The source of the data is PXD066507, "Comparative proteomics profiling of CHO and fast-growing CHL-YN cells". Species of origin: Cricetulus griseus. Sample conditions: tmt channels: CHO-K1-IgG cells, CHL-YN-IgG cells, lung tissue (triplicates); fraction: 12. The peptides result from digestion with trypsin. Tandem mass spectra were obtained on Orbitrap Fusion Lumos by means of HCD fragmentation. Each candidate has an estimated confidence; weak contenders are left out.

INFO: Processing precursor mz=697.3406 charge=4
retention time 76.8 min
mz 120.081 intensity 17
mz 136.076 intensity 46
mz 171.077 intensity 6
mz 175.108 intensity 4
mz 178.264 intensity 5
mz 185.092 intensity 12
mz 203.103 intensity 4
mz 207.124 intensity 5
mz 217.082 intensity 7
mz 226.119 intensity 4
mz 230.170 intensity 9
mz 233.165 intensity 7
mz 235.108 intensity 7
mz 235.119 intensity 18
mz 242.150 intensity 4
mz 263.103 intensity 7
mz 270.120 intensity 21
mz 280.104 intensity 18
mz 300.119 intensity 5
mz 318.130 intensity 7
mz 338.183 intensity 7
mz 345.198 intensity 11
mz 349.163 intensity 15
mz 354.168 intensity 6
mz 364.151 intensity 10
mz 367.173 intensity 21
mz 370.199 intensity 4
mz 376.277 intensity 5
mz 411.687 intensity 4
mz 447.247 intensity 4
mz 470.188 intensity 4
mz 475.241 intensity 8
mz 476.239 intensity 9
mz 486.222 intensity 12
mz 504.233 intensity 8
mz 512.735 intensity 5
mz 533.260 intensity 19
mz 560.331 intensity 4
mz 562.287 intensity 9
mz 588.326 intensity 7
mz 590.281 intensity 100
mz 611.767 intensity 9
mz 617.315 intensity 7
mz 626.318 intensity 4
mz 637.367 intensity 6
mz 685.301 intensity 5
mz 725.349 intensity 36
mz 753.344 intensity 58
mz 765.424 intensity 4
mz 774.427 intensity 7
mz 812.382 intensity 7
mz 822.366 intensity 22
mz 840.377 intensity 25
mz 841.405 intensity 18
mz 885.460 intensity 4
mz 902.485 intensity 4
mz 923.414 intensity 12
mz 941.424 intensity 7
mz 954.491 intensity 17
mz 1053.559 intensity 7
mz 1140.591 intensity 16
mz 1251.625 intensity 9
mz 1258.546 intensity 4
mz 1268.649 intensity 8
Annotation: 270.120: y3; 367.173: y4; 504.233: y5; 617.315: y6; 841.405: y8; 954.491: y9; 1053.559: y10; 1140.591: y11; 1268.649: y12; 345.198: b1; 476.239: b2; 533.260: b3; 590.281: b4; 753.344: b5; 840.377: b6; 941.424: b7; 1258.546: b10; 349.163: y4-H2O; 1251.625: y12-NH3; 626.318: y12-NH3++; 822.366: b6-H2O; 923.414: b7-H2O; 562.287: a4; 725.349: a5; 812.382: a6; 175.108: int(TT-CO); 185.092: int(TT-H2O); 203.103: int(TT); 207.124: int(HP-CO); 217.082: int(TD); 235.108: int(DF-CO); 235.119: int(HP); 242.150: int(IQ); 263.103: int(DF); 300.119: int(TTD-H2O); 318.130: int(TTD); 338.183: int(ISH); 364.151: int(TDF); 475.241: int(SHLH); 120.081: imm(F); 136.076: imm(Y); 230.170: cleaved tag
Putative IDs:
  [TMT6plex]-DMGGYSTTTDFIQSVISHLHPHGG [99%]
PTMs: a TMT 6/10/11-plex tag on the N-terminus; Mass error: +0.0 ppm; Explained intensity: 83%; Bonds covered: 17 of 23; Species: Cricetulus griseus; Precursor neutral mass: 2785.333 Da; Order not fixed by the main ion series: T8-D10, F11-I12, S17-H18, H22-G24